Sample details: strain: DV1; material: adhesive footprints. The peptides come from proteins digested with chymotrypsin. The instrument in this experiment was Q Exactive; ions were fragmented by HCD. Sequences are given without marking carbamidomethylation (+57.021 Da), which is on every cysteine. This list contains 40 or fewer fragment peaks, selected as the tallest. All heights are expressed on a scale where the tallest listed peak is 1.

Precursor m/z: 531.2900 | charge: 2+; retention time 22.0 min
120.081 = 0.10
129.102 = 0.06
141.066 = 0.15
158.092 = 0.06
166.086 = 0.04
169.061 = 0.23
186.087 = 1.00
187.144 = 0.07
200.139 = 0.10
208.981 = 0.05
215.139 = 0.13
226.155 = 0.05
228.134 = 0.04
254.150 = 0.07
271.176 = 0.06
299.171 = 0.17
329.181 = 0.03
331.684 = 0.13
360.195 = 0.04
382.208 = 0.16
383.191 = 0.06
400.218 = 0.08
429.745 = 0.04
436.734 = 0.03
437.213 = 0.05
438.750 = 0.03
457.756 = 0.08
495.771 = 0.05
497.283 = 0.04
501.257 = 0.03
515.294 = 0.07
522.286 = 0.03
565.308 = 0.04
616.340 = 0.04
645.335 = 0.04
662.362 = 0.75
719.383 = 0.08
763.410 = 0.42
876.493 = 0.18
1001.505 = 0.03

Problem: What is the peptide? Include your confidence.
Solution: ANITPKRDF (99%)

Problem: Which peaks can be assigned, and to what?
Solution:
166.086,y1
437.213,y3
565.308,y4
662.362,y5
331.684,y5²⁺
763.410,y6
382.208,y6²⁺
876.493,y7
438.750,y7²⁺
495.771,y8²⁺
186.087,b2
299.171,b3
400.218,b4
645.335,y5-NH3
429.745,y7-H2O²⁺
169.061,b2-NH3
383.191,b4-NH3
158.092,a2
271.176,a3
522.286,precursor-H2O²⁺
187.144,int IT-CO
200.139,int NI-CO
215.139,int IT
226.155,int PK
228.134,int NI
329.181,int NIT
497.283,int PKRD
120.081,F immonium

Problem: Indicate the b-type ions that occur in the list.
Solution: b2, b3 and b4.

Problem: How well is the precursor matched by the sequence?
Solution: The calculated value is m/z 531.2905, and the resulting error is -1.0 ppm.

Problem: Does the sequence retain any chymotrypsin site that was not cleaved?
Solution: No, none.

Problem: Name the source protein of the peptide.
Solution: VWFD domain-containing protein (A0A1I8H5S9), residues 793 to 801; number of other genes with the same peptide: 3.